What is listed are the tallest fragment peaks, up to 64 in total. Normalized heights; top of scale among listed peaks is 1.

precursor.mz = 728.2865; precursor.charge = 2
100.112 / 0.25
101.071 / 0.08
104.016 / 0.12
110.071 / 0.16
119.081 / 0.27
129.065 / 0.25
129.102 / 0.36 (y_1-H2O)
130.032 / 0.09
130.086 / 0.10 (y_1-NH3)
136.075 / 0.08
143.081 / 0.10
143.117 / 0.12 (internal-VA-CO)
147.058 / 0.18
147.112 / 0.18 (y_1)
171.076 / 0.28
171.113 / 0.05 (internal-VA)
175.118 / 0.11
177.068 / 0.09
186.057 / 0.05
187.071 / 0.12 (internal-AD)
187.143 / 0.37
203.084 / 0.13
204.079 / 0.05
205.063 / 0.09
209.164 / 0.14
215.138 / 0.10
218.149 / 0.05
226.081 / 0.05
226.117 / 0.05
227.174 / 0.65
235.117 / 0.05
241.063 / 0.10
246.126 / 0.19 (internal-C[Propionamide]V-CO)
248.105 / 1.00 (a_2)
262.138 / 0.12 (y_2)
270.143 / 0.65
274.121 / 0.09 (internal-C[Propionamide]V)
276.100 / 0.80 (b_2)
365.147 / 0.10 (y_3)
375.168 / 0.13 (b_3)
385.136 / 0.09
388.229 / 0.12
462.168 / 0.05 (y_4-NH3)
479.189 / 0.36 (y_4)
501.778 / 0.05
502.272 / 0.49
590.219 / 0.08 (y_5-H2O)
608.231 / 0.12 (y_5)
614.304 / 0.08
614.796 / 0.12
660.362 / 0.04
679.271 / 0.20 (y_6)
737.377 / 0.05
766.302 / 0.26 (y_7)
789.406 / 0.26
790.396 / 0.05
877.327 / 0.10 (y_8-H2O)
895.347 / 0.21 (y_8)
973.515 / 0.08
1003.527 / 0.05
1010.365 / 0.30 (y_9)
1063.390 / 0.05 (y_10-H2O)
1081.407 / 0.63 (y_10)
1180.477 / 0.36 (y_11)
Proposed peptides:
* TC[Propionamide]VADESAENCDK (75%)
* none of these (25%)

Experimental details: Species in the dataset: Mycobacterium tuberculosis and Homo sapiens. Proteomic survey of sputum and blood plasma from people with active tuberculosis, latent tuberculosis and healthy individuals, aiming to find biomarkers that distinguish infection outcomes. The digesting enzyme was trypsin. MS/MS on Q Exactive, fragmentation by HCD.